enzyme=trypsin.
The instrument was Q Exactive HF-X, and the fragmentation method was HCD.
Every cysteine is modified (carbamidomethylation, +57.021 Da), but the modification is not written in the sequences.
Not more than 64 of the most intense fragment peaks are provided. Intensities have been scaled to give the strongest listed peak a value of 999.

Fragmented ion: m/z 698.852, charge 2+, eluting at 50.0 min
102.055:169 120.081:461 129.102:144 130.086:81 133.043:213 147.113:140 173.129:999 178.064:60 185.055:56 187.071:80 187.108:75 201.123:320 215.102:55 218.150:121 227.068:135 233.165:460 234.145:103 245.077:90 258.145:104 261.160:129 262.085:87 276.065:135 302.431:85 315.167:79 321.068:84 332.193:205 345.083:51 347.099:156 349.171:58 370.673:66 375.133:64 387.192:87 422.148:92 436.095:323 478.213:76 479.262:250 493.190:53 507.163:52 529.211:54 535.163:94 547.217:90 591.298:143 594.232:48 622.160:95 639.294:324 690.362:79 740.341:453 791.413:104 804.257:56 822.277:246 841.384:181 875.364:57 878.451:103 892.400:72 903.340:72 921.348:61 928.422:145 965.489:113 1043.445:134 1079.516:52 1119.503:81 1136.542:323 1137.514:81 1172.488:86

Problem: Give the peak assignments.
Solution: 147.113 = y1 +K; 234.145 = y2 +S; 349.171 = y3 +D; 478.213 = y4 +E; 591.298 = y5 +L; 690.362 = y6 +V; 791.413 = y7 +T; 878.451 = y8 +S; 965.489 = y9 +S; 1079.516 = y10 +N; 1136.542 = y11 +G; 261.160 = b2 +LF; 129.102 = y1-H2O; 130.086 = y1-NH3; 1119.503 = y11-NH3; 233.165 = a2; 102.055 = immonium E; 120.081 = immonium F

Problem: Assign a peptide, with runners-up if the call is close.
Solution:
  LFGNSSTVLEDSK, 99%

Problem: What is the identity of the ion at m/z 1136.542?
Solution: It is y11 at m/z 1136.542: the last 11 residues (GNSSTVLEDSK), charge 1+.

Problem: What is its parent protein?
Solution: Serum amyloid A-4 protein (SAA4, P35542), residues 91 to 103.

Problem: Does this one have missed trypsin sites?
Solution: It has none.